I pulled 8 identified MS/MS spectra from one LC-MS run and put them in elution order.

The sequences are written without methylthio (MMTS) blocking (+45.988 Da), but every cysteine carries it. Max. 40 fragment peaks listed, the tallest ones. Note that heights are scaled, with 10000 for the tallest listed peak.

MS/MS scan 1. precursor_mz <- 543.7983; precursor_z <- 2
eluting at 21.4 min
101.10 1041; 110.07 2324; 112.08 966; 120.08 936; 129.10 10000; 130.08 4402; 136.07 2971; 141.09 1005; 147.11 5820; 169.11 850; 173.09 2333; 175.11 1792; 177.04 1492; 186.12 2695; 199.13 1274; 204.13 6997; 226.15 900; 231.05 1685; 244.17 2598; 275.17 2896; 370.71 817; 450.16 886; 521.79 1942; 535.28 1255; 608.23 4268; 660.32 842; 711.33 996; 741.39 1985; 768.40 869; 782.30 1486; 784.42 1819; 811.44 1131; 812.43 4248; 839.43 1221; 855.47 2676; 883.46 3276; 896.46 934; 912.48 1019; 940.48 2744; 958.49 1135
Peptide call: TPIRDSAAAGK (confidence 0.90)
Formula: C45H79N15O16
Monoisotopic mass: 1085.5829 Da
Bond coverage: 4 of 10
Peaks accounted for:
101.10 1041 <unknown>; 110.07 2324 <unknown>; 112.08 966 <unknown>; 120.08 936 <unknown>; 129.10 10000 <y1-H2O>; 130.08 4402 <unknown>; 136.07 2971 <unknown>; 141.09 1005 <unknown>; 147.11 5820 <y1>; 169.11 850 <unknown>; 173.09 2333 <unknown>; 175.11 1792 <unknown>; 177.04 1492 <unknown>; 186.12 2695 <y2-H2O>; 199.13 1274 <unknown>; 204.13 6997 <y2>; 226.15 900 <unknown>; 231.05 1685 <unknown>; 244.17 2598 <unknown>; 275.17 2896 <y3>; 370.71 817 <unknown>; 450.16 886 <unknown>; 521.79 1942 <unknown>; 535.28 1255 <unknown>; 608.23 4268 <unknown>; 660.32 842 <unknown>; 711.33 996 <unknown>; 741.39 1985 <b7>; 768.40 869 <unknown>; 782.30 1486 <unknown>; 784.42 1819 <unknown>; 811.44 1131 <unknown>; 812.43 4248 <b8>; 839.43 1221 <unknown>; 855.47 2676 <a9>; 883.46 3276 <b9>; 896.46 934 <unknown>; 912.48 1019 <a10>; 940.48 2744 <b10>; 958.49 1135 <unknown>

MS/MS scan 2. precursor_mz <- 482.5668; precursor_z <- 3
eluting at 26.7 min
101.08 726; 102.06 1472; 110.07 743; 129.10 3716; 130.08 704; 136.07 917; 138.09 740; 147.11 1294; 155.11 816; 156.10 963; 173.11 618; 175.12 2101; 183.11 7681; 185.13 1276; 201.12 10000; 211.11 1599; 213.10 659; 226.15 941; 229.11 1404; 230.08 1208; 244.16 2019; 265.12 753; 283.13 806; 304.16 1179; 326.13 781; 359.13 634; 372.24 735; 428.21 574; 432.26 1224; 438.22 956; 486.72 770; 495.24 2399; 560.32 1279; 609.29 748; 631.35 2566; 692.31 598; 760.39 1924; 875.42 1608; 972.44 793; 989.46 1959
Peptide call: EVDINDEAQKER (confidence 0.99)
Formula: C58H96N18O25
Monoisotopic mass: 1444.6794 Da
Bond coverage: 9 of 11
Peaks accounted for:
101.08 726 <unknown>; 102.06 1472 <a1>; 110.07 743 <unknown>; 129.10 3716 <unknown>; 130.08 704 <unknown>; 136.07 917 <unknown>; 138.09 740 <unknown>; 147.11 1294 <unknown>; 155.11 816 <unknown>; 156.10 963 <unknown>; 173.11 618 <unknown>; 175.12 2101 <y1>; 183.11 7681 <unknown>; 185.13 1276 <unknown>; 201.12 10000 <a2>; 211.11 1599 <b2-H2O>; 213.10 659 <unknown>; 226.15 941 <unknown>; 229.11 1404 <unknown>; 230.08 1208 <int(ND)>; 244.16 2019 <unknown>; 265.12 753 <unknown>; 283.13 806 <unknown>; 304.16 1179 <y2>; 326.13 781 <b3-H2O>; 359.13 634 <unknown>; 372.24 735 <unknown>; 428.21 574 <unknown>; 432.26 1224 <y3>; 438.22 956 <y7++>; 486.72 770 <y8-NH3++>; 495.24 2399 <y8++>; 560.32 1279 <y4>; 609.29 748 <y10++>; 631.35 2566 <y5>; 692.31 598 <unknown>; 760.39 1924 <y6>; 875.42 1608 <y7>; 972.44 793 <y8-NH3>; 989.46 1959 <y8>

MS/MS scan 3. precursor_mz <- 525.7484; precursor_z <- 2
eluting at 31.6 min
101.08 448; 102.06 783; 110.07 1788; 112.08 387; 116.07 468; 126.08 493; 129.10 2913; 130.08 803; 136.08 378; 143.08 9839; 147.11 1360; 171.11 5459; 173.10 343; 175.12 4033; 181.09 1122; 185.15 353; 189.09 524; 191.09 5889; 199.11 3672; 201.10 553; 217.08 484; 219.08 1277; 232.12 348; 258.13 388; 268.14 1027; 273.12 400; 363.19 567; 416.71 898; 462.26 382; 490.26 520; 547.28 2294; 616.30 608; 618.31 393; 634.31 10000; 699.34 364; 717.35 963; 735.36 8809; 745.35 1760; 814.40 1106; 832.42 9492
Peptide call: SMPTSGSLDR (confidence 0.99)
Formula: C41H71N13O17S
Monoisotopic mass: 1049.4812 Da
Bond coverage: 6 of 9
Peaks accounted for:
101.08 448 <unknown>; 102.06 783 <unknown>; 110.07 1788 <unknown>; 112.08 387 <unknown>; 116.07 468 <unknown>; 126.08 493 <unknown>; 129.10 2913 <unknown>; 130.08 803 <unknown>; 136.08 378 <unknown>; 143.08 9839 <unknown>; 147.11 1360 <unknown>; 171.11 5459 <unknown>; 173.10 343 <unknown>; 175.12 4033 <y1>; 181.09 1122 <unknown>; 185.15 353 <unknown>; 189.09 524 <int(TS)>; 191.09 5889 <a2>; 199.11 3672 <int(PT)>; 201.10 553 <unknown>; 217.08 484 <unknown>; 219.08 1277 <b2>; 232.12 348 <unknown>; 258.13 388 <unknown>; 268.14 1027 <unknown>; 273.12 400 <y2-NH3>; 363.19 567 <unknown>; 416.71 898 <y8++>; 462.26 382 <unknown>; 490.26 520 <y4>; 547.28 2294 <y5>; 616.30 608 <y6-H2O>; 618.31 393 <unknown>; 634.31 10000 <y6>; 699.34 364 <unknown>; 717.35 963 <y7-H2O>; 735.36 8809 <y7>; 745.35 1760 <unknown>; 814.40 1106 <y8-H2O>; 832.42 9492 <y8>

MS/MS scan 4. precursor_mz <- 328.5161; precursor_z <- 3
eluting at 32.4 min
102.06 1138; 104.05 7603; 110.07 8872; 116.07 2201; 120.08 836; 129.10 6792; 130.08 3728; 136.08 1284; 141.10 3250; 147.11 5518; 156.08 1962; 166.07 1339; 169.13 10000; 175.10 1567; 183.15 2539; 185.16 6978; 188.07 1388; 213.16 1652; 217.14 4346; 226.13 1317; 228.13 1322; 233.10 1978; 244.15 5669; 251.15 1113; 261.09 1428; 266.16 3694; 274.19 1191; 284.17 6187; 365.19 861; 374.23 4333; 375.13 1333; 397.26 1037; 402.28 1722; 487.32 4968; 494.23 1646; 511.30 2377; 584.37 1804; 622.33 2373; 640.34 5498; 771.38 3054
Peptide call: VLMENIHK (confidence 0.99)
Formula: C43H74N12O12S
Monoisotopic mass: 982.5270 Da
Bond coverage: 6 of 7
Peaks accounted for:
102.06 1138 <immonium E>; 104.05 7603 <immonium M>; 110.07 8872 <immonium H>; 116.07 2201 <unknown>; 120.08 836 <unknown>; 129.10 6792 <y1-H2O>; 130.08 3728 <y1-NH3>; 136.08 1284 <unknown>; 141.10 3250 <unknown>; 147.11 5518 <y1>; 156.08 1962 <unknown>; 166.07 1339 <unknown>; 169.13 10000 <unknown>; 175.10 1567 <unknown>; 183.15 2539 <unknown>; 185.16 6978 <a2>; 188.07 1388 <unknown>; 213.16 1652 <b2>; 217.14 4346 <unknown>; 226.13 1317 <unknown>; 228.13 1322 <int(NI)>; 233.10 1978 <int(ME-CO)>; 244.15 5669 <unknown>; 251.15 1113 <int(IH)>; 261.09 1428 <int(ME)>; 266.16 3694 <y2-H2O>; 274.19 1191 <unknown>; 284.17 6187 <y2>; 365.19 861 <int(NIH)>; 374.23 4333 <unknown>; 375.13 1333 <unknown>; 397.26 1037 <y3>; 402.28 1722 <unknown>; 487.32 4968 <unknown>; 494.23 1646 <unknown>; 511.30 2377 <y4>; 584.37 1804 <unknown>; 622.33 2373 <y5-H2O>; 640.34 5498 <y5>; 771.38 3054 <y6>

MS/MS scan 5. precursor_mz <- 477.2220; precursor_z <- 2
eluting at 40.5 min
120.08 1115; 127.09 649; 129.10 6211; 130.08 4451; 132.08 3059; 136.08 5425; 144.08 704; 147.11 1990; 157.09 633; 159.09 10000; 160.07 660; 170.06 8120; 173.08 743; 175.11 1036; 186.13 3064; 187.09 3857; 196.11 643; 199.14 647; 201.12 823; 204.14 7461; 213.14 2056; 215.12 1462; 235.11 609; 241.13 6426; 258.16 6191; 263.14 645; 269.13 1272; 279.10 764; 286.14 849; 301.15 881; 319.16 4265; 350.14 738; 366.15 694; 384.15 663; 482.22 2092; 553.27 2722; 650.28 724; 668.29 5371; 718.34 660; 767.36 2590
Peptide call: WVDAYDGK (confidence 0.99)
Formula: C44H60N10O14
Monoisotopic mass: 952.4290 Da
Bond coverage: 6 of 7
Peaks accounted for:
120.08 1115 <unknown>; 127.09 649 <unknown>; 129.10 6211 <y1-H2O>; 130.08 4451 <unknown>; 132.08 3059 <unknown>; 136.08 5425 <immonium Y>; 144.08 704 <unknown>; 147.11 1990 <unknown>; 157.09 633 <unknown>; 159.09 10000 <immonium W>; 160.07 660 <unknown>; 170.06 8120 <unknown>; 173.08 743 <unknown>; 175.11 1036 <unknown>; 186.13 3064 <unknown>; 187.09 3857 <unknown>; 196.11 643 <unknown>; 199.14 647 <unknown>; 201.12 823 <unknown>; 204.14 7461 <y2>; 213.14 2056 <unknown>; 215.12 1462 <unknown>; 235.11 609 <int(AY)>; 241.13 6426 <unknown>; 258.16 6191 <a2>; 263.14 645 <unknown>; 269.13 1272 <unknown>; 279.10 764 <int(YD)>; 286.14 849 <int(VDA)>; 301.15 881 <y3-H2O>; 319.16 4265 <y3>; 350.14 738 <int(DAY)>; 366.15 694 <unknown>; 384.15 663 <unknown>; 482.22 2092 <y4>; 553.27 2722 <y5>; 650.28 724 <y6-H2O>; 668.29 5371 <y6>; 718.34 660 <unknown>; 767.36 2590 <y7>

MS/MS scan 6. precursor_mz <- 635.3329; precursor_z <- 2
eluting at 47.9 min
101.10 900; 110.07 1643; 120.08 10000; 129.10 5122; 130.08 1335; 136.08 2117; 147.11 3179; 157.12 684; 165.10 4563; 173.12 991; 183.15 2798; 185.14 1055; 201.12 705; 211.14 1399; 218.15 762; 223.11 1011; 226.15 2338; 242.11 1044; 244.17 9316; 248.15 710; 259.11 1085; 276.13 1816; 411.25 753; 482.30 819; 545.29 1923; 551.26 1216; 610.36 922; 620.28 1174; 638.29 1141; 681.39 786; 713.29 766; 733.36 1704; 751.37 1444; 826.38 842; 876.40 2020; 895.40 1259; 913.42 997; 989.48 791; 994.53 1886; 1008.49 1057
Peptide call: FQGENHLSIPK (confidence 0.99)
Formula: C57H88N16O17
Monoisotopic mass: 1268.6513 Da
Bond coverage: 6 of 10
Peaks accounted for:
101.10 900 <unknown>; 110.07 1643 <immonium H>; 120.08 10000 <immonium F>; 129.10 5122 <y1-H2O>; 130.08 1335 <unknown>; 136.08 2117 <unknown>; 147.11 3179 <y1>; 157.12 684 <unknown>; 165.10 4563 <unknown>; 173.12 991 <unknown>; 183.15 2798 <int(IP-CO)>; 185.14 1055 <unknown>; 201.12 705 <unknown>; 211.14 1399 <int(IP)>; 218.15 762 <unknown>; 223.11 1011 <unknown>; 226.15 2338 <unknown>; 242.11 1044 <unknown>; 244.17 9316 <y2>; 248.15 710 <unknown>; 259.11 1085 <b2-NH3>; 276.13 1816 <b2>; 411.25 753 <unknown>; 482.30 819 <unknown>; 545.29 1923 <unknown>; 551.26 1216 <unknown>; 610.36 922 <unknown>; 620.28 1174 <unknown>; 638.29 1141 <unknown>; 681.39 786 <unknown>; 713.29 766 <b6>; 733.36 1704 <unknown>; 751.37 1444 <unknown>; 826.38 842 <b7>; 876.40 2020 <unknown>; 895.40 1259 <b8-H2O>; 913.42 997 <b8>; 989.48 791 <unknown>; 994.53 1886 <y9>; 1008.49 1057 <b9-H2O>
Likely interfering peptide: LAPLSEDPAETK, 2+, precursor 635.83. Ions: b5 482.30, y5 545.29, y8 876.40, y9 989.48

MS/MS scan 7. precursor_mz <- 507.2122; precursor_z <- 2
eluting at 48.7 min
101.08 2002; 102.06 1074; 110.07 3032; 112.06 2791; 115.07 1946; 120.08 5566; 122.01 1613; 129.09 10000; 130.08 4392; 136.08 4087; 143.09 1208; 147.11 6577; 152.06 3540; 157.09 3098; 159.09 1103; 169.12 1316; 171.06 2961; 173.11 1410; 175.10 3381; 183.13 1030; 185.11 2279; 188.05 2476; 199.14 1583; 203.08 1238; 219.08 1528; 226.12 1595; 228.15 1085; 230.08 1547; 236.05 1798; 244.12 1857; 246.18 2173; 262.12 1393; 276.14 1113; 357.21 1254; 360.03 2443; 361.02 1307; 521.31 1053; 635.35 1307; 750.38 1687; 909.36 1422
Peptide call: NCDNFQVK (confidence 0.99)
Formula: C41H64N12O14S2
Monoisotopic mass: 1012.4106 Da
Bond coverage: 4 of 7
Peaks accounted for:
101.08 2002 <unknown>; 102.06 1074 <unknown>; 110.07 3032 <unknown>; 112.06 2791 <unknown>; 115.07 1946 <unknown>; 120.08 5566 <immonium F>; 122.01 1613 <unknown>; 129.09 10000 <unknown>; 130.08 4392 <unknown>; 136.08 4087 <unknown>; 143.09 1208 <unknown>; 147.11 6577 <unknown>; 152.06 3540 <unknown>; 157.09 3098 <unknown>; 159.09 1103 <unknown>; 169.12 1316 <unknown>; 171.06 2961 <unknown>; 173.11 1410 <unknown>; 175.10 3381 <unknown>; 183.13 1030 <unknown>; 185.11 2279 <unknown>; 188.05 2476 <unknown>; 199.14 1583 <unknown>; 203.08 1238 <unknown>; 219.08 1528 <unknown>; 226.12 1595 <unknown>; 228.15 1085 <unknown>; 230.08 1547 <unknown>; 236.05 1798 <a2>; 244.12 1857 <unknown>; 246.18 2173 <y2>; 262.12 1393 <unknown>; 276.14 1113 <unknown>; 357.21 1254 <y3-NH3>; 360.03 2443 <unknown>; 361.02 1307 <unknown>; 521.31 1053 <y4>; 635.35 1307 <y5>; 750.38 1687 <y6>; 909.36 1422 <unknown>

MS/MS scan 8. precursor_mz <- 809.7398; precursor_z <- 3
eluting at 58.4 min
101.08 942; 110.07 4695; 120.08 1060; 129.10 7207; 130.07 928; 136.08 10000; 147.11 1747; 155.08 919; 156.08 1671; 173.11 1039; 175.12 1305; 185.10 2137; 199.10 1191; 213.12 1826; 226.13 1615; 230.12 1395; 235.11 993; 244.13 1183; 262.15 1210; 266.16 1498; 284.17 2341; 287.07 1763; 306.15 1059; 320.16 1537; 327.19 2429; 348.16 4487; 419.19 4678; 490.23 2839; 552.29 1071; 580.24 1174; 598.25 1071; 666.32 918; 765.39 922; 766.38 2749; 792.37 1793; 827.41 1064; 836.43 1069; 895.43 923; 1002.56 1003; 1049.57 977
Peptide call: [Acetyl]-AAYAAMKPTKPGLEEPAEM[Oxidation]VHK (confidence 0.85); none of these (confidence 0.15)
Formula: C107H171N27O33S2
Monoisotopic mass: 2426.1974 Da
Bond coverage: 6 of 21
Peaks accounted for:
101.08 942 <unknown>; 110.07 4695 <immonium H>; 120.08 1060 <unknown>; 129.10 7207 <y1-H2O>; 130.07 928 <unknown>; 136.08 10000 <immonium Y>; 147.11 1747 <y1>; 155.08 919 <int(PG)>; 156.08 1671 <unknown>; 173.11 1039 <unknown>; 175.12 1305 <unknown>; 185.10 2137 <unknown>; 199.10 1191 <unknown>; 213.12 1826 <unknown>; 226.13 1615 <unknown>; 230.12 1395 <unknown>; 235.11 993 <int(AY)>; 244.13 1183 <unknown>; 262.15 1210 <unknown>; 266.16 1498 <y2-H2O>; 284.17 2341 <y2>; 287.07 1763 <unknown>; 306.15 1059 <int(AYA)>; 320.16 1537 <a3>; 327.19 2429 <unknown>; 348.16 4487 <b3>; 419.19 4678 <b4>; 490.23 2839 <b5>; 552.29 1071 <unknown>; 580.24 1174 <unknown>; 598.25 1071 <unknown>; 666.32 918 <unknown>; 765.39 922 <unknown>; 766.38 2749 <unknown>; 792.37 1793 <unknown>; 827.41 1064 <y7>; 836.43 1069 <unknown>; 895.43 923 <unknown>; 1002.56 1003 <unknown>; 1049.57 977 <unknown>

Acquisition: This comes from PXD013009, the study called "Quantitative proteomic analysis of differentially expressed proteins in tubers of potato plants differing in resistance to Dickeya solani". The material is from Solanum tuberosum. The study compares tuber proteomes of potato cultivars and diploid Solanum hybrid clones that are highly resistant or susceptible to the soft-rot bacterium Dickeya solani. Tubers were wounded and inoculated with bacteria, mock-inoculated with water, or left intact, and sampled 8 hours later for label-free proteomics. Experimental condition: material: tuber tissue. The protein sample was treated with trypsin for digestion. The spectra were recorded on Q Exactive.